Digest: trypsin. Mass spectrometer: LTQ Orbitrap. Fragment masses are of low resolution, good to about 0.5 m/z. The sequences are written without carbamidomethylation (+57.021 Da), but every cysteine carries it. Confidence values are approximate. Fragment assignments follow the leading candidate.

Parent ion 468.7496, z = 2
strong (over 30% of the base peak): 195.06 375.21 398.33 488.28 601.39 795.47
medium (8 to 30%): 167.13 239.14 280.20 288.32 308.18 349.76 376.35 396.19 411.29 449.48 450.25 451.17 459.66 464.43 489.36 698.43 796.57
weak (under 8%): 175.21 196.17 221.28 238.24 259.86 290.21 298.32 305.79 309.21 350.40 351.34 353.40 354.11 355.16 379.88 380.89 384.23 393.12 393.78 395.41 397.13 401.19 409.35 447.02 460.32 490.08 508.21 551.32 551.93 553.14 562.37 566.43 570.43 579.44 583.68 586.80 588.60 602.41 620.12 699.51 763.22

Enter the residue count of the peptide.
8 residues.

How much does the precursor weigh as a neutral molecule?
(m/z − 1.00728) × 2 = 935.485 Da.

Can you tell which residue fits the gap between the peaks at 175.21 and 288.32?
The distance between the peaks is 113.11, which fits the residue mass of leucine or isoleucine (L/I), 113.08.

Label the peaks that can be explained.
y1 (175.21), y2 (288.32), y3 (375.21), y4 (488.28), y5 (601.39), y6 (698.43), y6++ (349.76), b2 (239.14), b5 (562.37), b3-H3PO4 (238.24), b6-H3PO4 (551.32), a3 (308.18), parent-H2O++ (459.66), y3 M+1 (376.35), y4 M+1 (489.36), y5 M+1 (602.41), y6 M+1 (699.51)

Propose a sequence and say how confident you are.
AS[+79.9663]PLLSLR, probability 99%

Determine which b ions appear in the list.
b2 and b5.

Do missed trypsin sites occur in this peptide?
Count: 0.

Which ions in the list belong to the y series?
y1, y2, y3, y4, y5 and y6.

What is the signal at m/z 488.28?
The peak at m/z 488.28 is assigned to y4, which represents the last 4 residues (LSLR), charge 1+.